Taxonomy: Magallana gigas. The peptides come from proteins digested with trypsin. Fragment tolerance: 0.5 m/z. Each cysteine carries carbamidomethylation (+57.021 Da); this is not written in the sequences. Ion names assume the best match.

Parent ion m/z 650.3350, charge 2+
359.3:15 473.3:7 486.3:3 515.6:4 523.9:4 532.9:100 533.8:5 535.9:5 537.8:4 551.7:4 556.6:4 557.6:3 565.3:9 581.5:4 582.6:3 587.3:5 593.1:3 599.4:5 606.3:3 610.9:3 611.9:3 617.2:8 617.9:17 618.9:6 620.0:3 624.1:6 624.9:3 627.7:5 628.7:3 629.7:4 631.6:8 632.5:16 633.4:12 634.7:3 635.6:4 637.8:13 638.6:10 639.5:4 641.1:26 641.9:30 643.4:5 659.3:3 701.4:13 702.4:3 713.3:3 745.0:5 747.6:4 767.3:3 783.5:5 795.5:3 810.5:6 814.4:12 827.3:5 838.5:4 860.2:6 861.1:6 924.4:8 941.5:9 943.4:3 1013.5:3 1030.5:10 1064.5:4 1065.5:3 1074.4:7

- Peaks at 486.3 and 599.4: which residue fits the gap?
  A residue mass of 113.1, that of leucine or isoleucine (L/I), matches the observed gap of 113.1.

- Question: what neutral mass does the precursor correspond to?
  (m/z − 1.00728) × 2 = 1298.655 Da.

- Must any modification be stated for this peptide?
  No.

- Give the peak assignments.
  359.3,y3
473.3,y4
486.3,b5
565.3,y10^2
581.5,b6-H2O
587.3,y5
599.4,b6
701.4,y6
702.4,y6 iso1
810.5,b8-NH3
814.4,y7
924.4,b9-NH3
941.5,b9
943.4,y8
1013.5,y9-NH3
1030.5,y9

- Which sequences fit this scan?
  GLVSELNNNPSR 0.99